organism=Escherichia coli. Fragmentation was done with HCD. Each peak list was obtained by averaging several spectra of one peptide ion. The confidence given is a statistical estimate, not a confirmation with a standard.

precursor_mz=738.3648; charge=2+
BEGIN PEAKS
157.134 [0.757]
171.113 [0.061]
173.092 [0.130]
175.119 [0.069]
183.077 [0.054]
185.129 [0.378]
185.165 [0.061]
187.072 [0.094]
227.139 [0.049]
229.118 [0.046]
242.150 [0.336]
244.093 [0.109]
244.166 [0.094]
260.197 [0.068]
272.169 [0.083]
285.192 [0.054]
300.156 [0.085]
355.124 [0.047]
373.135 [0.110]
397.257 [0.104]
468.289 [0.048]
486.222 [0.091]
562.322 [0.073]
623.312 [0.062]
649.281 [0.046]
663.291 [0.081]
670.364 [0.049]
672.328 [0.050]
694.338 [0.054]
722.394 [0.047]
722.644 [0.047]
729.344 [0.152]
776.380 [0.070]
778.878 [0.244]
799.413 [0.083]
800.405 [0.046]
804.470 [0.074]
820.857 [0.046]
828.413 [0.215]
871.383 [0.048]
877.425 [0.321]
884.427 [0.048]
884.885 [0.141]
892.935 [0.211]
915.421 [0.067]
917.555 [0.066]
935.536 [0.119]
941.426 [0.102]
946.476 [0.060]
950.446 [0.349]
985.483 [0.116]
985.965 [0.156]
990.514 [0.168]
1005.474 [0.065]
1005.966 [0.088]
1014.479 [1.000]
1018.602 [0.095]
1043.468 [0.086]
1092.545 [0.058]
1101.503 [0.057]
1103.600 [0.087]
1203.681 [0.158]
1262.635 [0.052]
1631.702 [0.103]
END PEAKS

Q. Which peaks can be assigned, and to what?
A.
- 877.43: y8
- 990.51: y9
- 373.14: b4
- 244.09: b3
- 187.07: b2
- 486.22: b5
- 1103.60: y10
- 663.29: y6
- 776.38: y7
- 694.34: y13-NH3++
- 355.12: b4-H2O

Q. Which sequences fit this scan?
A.
1) ADGELITIDTADNK 0.99

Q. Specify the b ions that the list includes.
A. b2, b3, b4 and b5.